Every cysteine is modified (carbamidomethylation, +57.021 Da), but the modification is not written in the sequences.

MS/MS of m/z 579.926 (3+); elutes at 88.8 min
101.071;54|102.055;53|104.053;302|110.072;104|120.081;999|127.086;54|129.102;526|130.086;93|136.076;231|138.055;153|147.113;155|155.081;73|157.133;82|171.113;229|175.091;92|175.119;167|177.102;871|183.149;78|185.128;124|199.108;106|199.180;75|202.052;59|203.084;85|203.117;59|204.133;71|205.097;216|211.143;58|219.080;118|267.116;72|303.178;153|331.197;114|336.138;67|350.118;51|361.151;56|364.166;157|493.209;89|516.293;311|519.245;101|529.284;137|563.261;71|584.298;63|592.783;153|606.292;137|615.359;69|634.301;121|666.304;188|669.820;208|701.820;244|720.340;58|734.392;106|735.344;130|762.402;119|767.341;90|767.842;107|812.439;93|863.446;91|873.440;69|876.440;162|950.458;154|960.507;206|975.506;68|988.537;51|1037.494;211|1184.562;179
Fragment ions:
* 147.113 = y1
* 204.133 = y2
* 364.166 = y3
* 493.209 = y4
* 606.292 = y5
* 734.392 = y6
* 950.458 = y8
* 1037.494 = y9
* 519.245 = y9++
* 1184.562 = y10
* 592.783 = y10++
* 666.304 = y11++
* 701.820 = y12++
* 767.341 = y13++
* 205.097 = b2
* 336.138 = b3
* 129.102 = y1-H2O
* 130.086 = y1-NH3
* 634.301 = y11-CH4SO++
* 669.820 = y12-CH4SO++
* 735.344 = y13-CH4SO++
* 177.102 = a2
* 175.091 = int(MA-CO)
* 203.084 = int(MA)
* 219.080 = int(AM(+15.99))
* 350.118 = int(MAM(+15.99))
* 102.055 = imm. E
* 104.053 = imm. M
* 120.081 = imm. F
* 767.842 = y13++ M+1
Leading candidate: GFMAM(+15.99)FSSEKLECGK
Estimated probability: 99%
Chemical formula: C74H116N18O24S3
Monoisotopic mass: 1736.7572 Da
Share of listed intensity explained: 62%
Bonds covered: 12 of 14
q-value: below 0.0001
Protein: Cubilin (Cubn, Q9JLB4)
Protein positions: 920-934
Measured neutral mass: 1736.756 Da

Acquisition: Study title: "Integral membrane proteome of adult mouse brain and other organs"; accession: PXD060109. Organism: Mus musculus. Recorded for this sample: genotype: wild type; material: kidney; extract: integral membrane fraction (carbonate-extracted); time: adult. Digest: trypsin.